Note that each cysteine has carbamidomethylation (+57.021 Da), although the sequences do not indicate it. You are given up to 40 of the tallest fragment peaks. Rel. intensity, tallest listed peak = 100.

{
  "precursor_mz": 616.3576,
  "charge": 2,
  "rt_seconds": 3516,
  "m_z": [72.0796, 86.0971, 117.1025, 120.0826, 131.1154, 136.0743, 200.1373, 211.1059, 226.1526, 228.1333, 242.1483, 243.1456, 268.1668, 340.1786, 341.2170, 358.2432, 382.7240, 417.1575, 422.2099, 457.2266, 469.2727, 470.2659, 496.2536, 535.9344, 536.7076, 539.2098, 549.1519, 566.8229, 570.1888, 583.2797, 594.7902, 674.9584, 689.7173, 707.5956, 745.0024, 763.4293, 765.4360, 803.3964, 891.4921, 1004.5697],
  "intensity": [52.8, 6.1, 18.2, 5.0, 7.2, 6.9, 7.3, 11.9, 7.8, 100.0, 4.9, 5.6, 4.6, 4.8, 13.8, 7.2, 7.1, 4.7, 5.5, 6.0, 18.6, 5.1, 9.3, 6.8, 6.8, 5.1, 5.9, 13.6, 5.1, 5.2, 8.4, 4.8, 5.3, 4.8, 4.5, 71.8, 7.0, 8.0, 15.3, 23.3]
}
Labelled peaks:
y7	763.4293
y8	891.4921
y9	1004.5697
y10 2+	566.8229
b2	228.1333
b3	341.2170
b4	469.2727
b2-NH3	211.1059
a2	200.1373
int(QL)	242.1483
int(PVA)	268.1668
immonium V	72.0796
immonium L/I	86.0971
immonium F	120.0826
ID: VQLQPVAFTTK
Estimated confidence: 0.90
Alternatives: none close
PTMs: none
Chemical formula: C57H94N14O16
Calculated mass: 1230.6972 Da
Error: +2.8 ppm
Bond coverage: 4 of 10
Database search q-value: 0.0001
Protein's organism: Haloferax mediterranei
Neutral mass: 1230.701 Da
Residues whose order the peaks leave open: P5-K11

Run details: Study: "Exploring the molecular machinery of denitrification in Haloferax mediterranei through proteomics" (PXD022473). Material from Haloferax mediterranei ATCC 33500 was analysed. Sample details: strain: R-4 (ATCC 33500); material: membrane fraction (detergent micelles); genotype: wild type; treatment: anaerobic with 50 mM nitrate (denitrifying); time: 6 days anaerobic incubation; medium: 20% salt water with 0.5% yeast extract; extract: Triton X-100 solubilised membrane proteins; method: reversed-phase peptide LC, positive ESI QTOF, Auto MS/MS. Proteins were cut into peptides with trypsin. Fragmented by CID.